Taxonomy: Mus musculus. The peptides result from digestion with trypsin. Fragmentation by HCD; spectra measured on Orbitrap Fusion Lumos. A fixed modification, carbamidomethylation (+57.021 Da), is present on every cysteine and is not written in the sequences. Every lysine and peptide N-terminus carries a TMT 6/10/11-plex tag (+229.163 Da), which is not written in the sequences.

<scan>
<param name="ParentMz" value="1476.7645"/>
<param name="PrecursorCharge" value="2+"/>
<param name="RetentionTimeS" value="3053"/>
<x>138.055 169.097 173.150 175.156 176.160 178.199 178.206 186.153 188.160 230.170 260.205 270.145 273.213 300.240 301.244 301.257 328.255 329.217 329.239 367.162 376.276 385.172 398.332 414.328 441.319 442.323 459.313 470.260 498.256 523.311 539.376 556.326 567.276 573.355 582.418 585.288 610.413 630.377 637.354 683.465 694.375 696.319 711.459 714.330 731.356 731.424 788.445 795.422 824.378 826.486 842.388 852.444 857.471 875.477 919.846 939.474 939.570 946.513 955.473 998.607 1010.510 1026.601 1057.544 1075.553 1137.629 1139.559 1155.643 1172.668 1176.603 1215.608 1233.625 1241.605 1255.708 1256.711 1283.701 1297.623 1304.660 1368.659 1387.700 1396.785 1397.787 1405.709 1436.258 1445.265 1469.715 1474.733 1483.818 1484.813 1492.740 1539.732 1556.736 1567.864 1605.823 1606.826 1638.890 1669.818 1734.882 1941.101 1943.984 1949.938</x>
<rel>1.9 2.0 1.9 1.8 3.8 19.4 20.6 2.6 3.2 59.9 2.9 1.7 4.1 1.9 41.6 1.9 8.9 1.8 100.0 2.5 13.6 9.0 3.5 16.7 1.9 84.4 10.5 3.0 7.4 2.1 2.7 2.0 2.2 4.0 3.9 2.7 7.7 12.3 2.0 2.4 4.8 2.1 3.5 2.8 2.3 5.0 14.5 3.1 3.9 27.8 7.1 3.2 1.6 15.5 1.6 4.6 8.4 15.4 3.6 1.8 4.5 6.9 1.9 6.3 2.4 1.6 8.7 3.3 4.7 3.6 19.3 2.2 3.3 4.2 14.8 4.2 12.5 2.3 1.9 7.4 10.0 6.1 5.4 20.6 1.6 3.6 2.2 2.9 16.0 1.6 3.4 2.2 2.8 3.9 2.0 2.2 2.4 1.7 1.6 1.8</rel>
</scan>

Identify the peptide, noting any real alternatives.
VIPATDLSEQISTAGTEASGTGNM(ox)K
Probability correct: 0.99
Other possibilities: none

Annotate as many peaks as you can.
internal PA = 169.10 | whole tag = 230.17 | internal PAT = 270.15 | a(1) = 301.24 | b(1) = 329.24 | y(1) = 376.28 | internal PATD = 385.17 | a(2) = 414.33 | b(2) = 442.32 | y(2)-CH4SO = 459.31 | internal PATDL = 498.26 | y(2) = 523.31 | b(3) = 539.38 | y(3)-CH4SO = 573.36 | a(4) = 582.42 | internal PATDLS = 585.29 | b(4) = 610.41 | y(4)-CH4SO = 630.38 | y(3) = 637.35 | a(5) = 683.47 | y(4) = 694.38 | b(5) = 711.46 | y(5)-CH4SO = 731.42 | y(6)-CH4SO = 788.45 | y(5) = 795.42 | b(6) = 826.49 | y(6) = 852.44 | y(7)-CH4SO = 875.48 | y(7) = 939.47 | b(7) = 939.57 | y(8)-CH4SO = 946.51 | a(8) = 998.61 | y(8) = 1010.51 | b(8) = 1026.60 | y(9)-CH4SO = 1075.55 | b(9)-H2O = 1137.63 | y(9) = 1139.56 | b(9) = 1155.64 | y(10)-CH4SO = 1176.60 | y(11)-CH4SO = 1233.63 | a(10) = 1255.71 | a(10) M+1 = 1256.71 | b(10) = 1283.70 | y(11) = 1297.62 | y(12)-CH4SO = 1304.66 | y(12) = 1368.66 | b(11) = 1396.79 | b(11) M+1 = 1397.79 | y(13)-CH4SO = 1405.71 | y(13) = 1469.72 | b(12) = 1483.82 | b(12) M+1 = 1484.81 | y(14)-CH4SO = 1492.74 | y(14) = 1556.74 | y(15)-CH4SO = 1605.82 | y(15)-CH4SO M+1 = 1606.83 | b(14)-NH3 = 1638.89 | y(15) = 1669.82

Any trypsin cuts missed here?
No.

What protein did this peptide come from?
Glycogen phosphorylase, liver form (Pygl, Q9ET01), residues 657 to 681.

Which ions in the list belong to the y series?
y1, y2, y3, y4, y5, y6, y7, y8, y9, y11, y12, y13, y14 and y15.

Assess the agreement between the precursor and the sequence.
Expected m/z 1476.7654; deviation -0.6 ppm.